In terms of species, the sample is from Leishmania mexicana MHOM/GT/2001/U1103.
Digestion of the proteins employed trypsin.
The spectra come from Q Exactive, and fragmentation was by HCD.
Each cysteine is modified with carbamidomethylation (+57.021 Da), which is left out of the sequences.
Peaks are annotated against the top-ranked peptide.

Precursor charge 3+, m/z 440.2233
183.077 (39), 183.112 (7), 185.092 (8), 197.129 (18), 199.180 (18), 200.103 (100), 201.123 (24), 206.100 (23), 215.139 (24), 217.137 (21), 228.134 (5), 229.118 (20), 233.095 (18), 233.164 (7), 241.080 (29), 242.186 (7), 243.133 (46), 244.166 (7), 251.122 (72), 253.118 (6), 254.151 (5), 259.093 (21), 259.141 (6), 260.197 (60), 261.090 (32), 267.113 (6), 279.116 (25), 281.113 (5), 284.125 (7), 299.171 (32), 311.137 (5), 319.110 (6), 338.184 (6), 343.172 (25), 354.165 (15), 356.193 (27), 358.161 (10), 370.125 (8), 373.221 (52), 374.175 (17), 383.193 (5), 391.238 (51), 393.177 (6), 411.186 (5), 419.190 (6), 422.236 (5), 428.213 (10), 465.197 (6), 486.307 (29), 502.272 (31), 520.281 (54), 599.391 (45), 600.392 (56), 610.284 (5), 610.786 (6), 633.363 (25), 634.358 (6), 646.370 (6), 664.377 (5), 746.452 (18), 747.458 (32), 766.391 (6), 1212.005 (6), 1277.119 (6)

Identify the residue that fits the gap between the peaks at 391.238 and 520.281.
Observed 129.043, residue mass 129.043, matched to glutamate (E).

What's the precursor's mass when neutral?
Mass (neutral) 1317.648 Da, computed as (m/z − 1.00728) × 3.

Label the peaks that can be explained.
200.103 b2, 260.197 y2, 520.281 y4, 391.238 y3, 183.077 b2-NH3, 299.171 b3, 502.272 y4-H2O, 633.363 y5, 374.175 LEM internal, 428.213 b4, 358.161 VEE internal, 242.186 y2-H2O, 411.186 b4-NH3

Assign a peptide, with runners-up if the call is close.
* AQVEEELEMLK 0.99